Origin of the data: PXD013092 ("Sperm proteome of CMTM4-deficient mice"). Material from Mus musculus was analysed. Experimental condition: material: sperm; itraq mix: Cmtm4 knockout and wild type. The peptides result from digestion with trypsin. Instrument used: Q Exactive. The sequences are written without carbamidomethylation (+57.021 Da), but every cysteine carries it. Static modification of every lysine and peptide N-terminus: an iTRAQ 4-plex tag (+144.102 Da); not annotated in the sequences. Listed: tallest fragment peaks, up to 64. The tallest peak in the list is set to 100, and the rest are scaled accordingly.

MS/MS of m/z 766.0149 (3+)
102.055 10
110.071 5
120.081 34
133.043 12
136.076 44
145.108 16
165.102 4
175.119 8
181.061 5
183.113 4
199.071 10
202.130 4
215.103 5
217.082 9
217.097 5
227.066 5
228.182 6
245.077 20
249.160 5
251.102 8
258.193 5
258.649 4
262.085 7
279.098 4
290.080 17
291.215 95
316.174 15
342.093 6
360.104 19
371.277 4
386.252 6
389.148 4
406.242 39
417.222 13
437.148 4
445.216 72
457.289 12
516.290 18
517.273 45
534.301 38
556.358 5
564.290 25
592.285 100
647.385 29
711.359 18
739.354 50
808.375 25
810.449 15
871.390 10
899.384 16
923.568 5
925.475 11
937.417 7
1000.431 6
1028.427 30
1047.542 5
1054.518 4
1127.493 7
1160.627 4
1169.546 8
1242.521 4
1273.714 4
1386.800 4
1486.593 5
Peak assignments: 291.215 (y1), 406.242 (y2), 534.301 (y3), 647.385 (y4), 810.449 (y5), 925.475 (y6), 1054.518 (y7), 1169.546 (y8), 202.130 (b1), 316.174 (b2), 445.216 (b3), 592.285 (b4), 739.354 (b5), 899.384 (b6), 1028.427 (b7), 1127.493 (b8), 1242.521 (b9), 1486.593 (b11), 516.290 (y3-H2O), 517.273 (y3-NH3), 258.649 (y3-H2O++), 417.222 (a3), 564.290 (a4), 711.359 (a5), 871.390 (a6), 1000.431 (a7), 215.103 (internal VD), 217.082 (internal DE-CO), 227.066 (internal DE-H2O), 245.077 (internal DE), 251.102 (internal DY-CO), 262.085 (internal CE-CO), 279.098 (internal DY), 290.080 (internal CE), 342.093 (internal DED-H2O), 360.104 (internal DED), 389.148 (internal CEV), 437.148 (internal FCE), 102.055 (imm(E)), 120.081 (imm(F)), 133.043 (imm(C(cam))), 136.076 (imm(Y)), 145.108 (intact tag)
Suggested sequence: GNEFFCEVDEDYIQDK 99%
Formula: C95[13C]6H146N22[15N]2O35S; Bonds covered: 15 of 15; Precursor neutral mass: 2295.023 Da